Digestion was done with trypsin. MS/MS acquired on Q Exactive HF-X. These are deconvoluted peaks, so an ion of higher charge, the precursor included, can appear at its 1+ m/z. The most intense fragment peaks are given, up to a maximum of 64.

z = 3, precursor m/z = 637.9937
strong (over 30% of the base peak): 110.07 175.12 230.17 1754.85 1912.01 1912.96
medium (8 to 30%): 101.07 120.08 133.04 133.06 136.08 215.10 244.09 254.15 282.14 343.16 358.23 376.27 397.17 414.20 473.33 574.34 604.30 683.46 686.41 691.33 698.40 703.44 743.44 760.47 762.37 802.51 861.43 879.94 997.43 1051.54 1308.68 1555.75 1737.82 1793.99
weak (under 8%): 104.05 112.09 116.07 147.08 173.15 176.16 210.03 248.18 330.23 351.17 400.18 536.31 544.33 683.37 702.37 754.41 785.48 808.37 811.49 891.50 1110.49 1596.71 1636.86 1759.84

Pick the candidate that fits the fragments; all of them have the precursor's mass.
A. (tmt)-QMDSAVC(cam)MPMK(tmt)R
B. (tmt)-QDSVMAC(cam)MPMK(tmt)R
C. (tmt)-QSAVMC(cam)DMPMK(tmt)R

A - (tmt)-QMDSAVC(cam)MPMK(tmt)R.

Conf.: 99%
Peaks accounted for: 101.07 (Imm-Q), 104.05 (Imm-M), 112.09 (Imm-R-NH3), 133.04 (Imm-C(cam)), 175.12 (y1), 230.17 (intact tag), 330.23 (a1), 358.23 (b1), 604.30 (b3), 691.33 (b4), 743.44 (y4-NH3), 760.47 (y4), 762.37 (b5), 861.43 (b6), 891.50 (y5), 1051.54 (y6), 1308.68 (y9)